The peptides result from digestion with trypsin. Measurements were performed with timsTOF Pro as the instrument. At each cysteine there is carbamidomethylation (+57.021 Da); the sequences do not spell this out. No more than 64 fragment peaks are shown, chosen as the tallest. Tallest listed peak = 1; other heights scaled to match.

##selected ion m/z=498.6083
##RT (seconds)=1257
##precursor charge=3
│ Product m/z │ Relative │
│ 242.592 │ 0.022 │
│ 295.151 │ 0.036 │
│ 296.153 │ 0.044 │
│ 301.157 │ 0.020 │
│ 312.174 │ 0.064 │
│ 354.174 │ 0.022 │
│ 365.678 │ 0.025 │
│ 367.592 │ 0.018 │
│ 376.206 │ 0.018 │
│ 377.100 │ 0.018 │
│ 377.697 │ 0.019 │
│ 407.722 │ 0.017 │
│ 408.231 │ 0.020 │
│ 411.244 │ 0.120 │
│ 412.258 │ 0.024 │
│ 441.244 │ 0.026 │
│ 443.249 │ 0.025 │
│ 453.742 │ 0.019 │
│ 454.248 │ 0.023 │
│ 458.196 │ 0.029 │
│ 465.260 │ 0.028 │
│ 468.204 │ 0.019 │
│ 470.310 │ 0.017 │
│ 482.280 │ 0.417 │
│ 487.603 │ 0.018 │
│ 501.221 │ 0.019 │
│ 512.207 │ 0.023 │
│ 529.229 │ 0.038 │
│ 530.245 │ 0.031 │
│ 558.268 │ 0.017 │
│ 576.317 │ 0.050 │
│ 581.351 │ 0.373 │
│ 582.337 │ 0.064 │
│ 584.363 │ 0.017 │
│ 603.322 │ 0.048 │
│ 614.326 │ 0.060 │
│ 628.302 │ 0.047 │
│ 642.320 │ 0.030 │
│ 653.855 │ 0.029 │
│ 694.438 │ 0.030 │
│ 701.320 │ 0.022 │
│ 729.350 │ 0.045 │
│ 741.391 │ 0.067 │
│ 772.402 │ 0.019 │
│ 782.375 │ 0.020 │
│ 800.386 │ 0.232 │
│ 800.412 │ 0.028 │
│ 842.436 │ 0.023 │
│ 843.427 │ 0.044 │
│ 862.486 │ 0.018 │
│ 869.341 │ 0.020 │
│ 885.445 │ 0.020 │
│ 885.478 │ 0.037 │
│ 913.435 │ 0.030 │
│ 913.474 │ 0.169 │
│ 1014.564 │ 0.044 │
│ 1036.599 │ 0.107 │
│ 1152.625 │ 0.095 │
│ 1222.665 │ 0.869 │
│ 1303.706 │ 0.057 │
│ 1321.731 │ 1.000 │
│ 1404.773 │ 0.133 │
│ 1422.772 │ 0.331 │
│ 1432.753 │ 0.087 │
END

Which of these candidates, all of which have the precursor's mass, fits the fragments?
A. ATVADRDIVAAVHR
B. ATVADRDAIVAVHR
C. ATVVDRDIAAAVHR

Answer: B, ATVADRDAIVAVHR. Ion matches (b and y): 11 for A, 14 for B and 6 for C.

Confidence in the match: very strong
Peaks accounted for: [(312.174, "y2"), (411.244, "y3"), (482.280, "y4"), (581.351, "y5"), (694.438, "y6"), (1036.599, "y9"), (576.317, "y10²⁺"), (1222.665, "y11"), (1321.731, "y12"), (1422.772, "y13"), (614.326, "b6"), (729.350, "b7"), (800.386, "b8"), (913.474, "b9"), (295.151, "y2-NH3"), (465.260, "y4-NH3"), (862.486, "y8-H2O"), (603.322, "y11-NH3²⁺"), (1303.706, "y12-H2O"), (1404.773, "y13-H2O"), (782.375, "b8-H2O"), (885.478, "a9"), (458.196, "int. ADRD")]